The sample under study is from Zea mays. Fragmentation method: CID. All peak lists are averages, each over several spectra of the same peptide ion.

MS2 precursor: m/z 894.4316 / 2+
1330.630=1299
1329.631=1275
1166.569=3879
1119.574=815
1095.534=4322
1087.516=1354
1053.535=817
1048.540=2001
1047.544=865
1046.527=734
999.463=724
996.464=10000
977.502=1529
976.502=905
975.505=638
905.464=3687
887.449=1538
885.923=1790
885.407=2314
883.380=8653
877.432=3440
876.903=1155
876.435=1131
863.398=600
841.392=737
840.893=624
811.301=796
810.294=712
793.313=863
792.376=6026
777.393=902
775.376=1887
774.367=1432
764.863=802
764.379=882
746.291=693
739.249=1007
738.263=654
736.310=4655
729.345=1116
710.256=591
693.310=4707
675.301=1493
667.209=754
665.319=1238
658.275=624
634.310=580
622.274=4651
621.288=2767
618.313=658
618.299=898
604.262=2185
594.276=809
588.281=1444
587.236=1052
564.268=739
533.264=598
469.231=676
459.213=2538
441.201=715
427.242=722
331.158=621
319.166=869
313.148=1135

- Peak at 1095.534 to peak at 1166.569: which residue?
  A gap of 71.035 fits alanine (A), residue mass 71.037.

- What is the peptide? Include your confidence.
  {"TGTAQYAVIFDGGSTGSR": "very high, 99%"}

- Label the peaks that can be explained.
  313.148: b4-H2O | 319.166: y3 | 331.158: b4 | 441.201: b5-H2O | 459.213: b5 | 564.268: y6 | 594.276: a6 | 604.262: b6-H2O | 621.288: y7 | 622.274: b6 | 665.319: y13 2+ | 675.301: b7-H2O | 693.310: b7 | 729.345: y14 2+ | 736.310: y8 | 764.379: a8 | 764.863: y15 2+ | 774.367: b8-H2O | 792.376: b8 | 883.380: y9 | 885.407: p-H2O 2+ | 885.923: p-H2O 2+ iso1 | 887.449: b9-H2O | 905.464: b9 | 996.464: y10 | 1095.534: y11 | 1166.569: y12 | 1329.631: y13 | 1330.630: y13 iso1